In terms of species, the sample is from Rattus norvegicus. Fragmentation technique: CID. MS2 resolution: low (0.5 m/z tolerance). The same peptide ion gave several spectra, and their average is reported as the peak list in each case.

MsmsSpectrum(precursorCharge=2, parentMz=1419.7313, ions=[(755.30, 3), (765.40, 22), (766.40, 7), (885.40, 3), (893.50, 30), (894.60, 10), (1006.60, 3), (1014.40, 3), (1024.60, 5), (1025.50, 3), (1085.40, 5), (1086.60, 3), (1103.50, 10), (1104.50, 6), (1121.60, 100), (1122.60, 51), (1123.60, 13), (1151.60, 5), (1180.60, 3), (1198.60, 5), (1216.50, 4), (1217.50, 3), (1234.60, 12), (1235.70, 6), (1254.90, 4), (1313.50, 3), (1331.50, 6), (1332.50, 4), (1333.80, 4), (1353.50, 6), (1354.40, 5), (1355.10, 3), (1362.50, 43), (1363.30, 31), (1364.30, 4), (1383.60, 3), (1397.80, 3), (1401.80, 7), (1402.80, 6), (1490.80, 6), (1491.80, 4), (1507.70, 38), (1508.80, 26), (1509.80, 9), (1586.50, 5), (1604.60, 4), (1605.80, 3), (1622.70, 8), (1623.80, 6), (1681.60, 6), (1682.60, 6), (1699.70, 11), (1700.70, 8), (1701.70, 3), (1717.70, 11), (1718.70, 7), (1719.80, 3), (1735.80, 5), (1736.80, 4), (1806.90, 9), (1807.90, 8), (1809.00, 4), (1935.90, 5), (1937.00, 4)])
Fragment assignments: 1024.60 (y9), 1121.60 (y10), 1234.60 (y11), 1507.70 (y13), 1622.70 (y14), 1735.80 (y15), 1806.90 (y16), 1935.90 (y17), 1333.80 (y25++), 1362.50 (y26++), 1216.50 (b13), 1331.50 (b14), 1604.60 (b16), 1717.70 (b17), 1490.80 (y13-NH3), 885.40 (b10-H2O), 1014.40 (b11-H2O), 1085.40 (b12-H2O), 1198.60 (b13-H2O), 1313.50 (b14-H2O), 1699.70 (b17-H2O), 1103.50 (b12 or y10-H2O), 1025.50 (y9 M+1), 1086.60 (b12-H2O M+1), 1122.60 (y10 M+1), 1235.70 (y11 M+1), 1332.50 (b14 M+1), 1491.80 (y13-NH3 M+1), 1508.80 (y13 M+1), 1623.80 (y14 M+1), 1700.70 (b17-H2O M+1), 1718.70 (b17 M+1), 1736.80 (y15 M+1), 1807.90 (y16 M+1), 1937.00 (y17 M+1)
Assignment: DGSASGTTLLEALDC[Carbamidomethyl]ILPPTRPTDKPL - near certain
Mods: carbamidomethylation on C15 | Intensity explained: 67% | Protein match: Elongation factor 1-alpha 1 (Eef1a1, P62630) | Residues: 220-246 | Order not fixed by the main ion series: S3-L10, C15-I16, P19-L27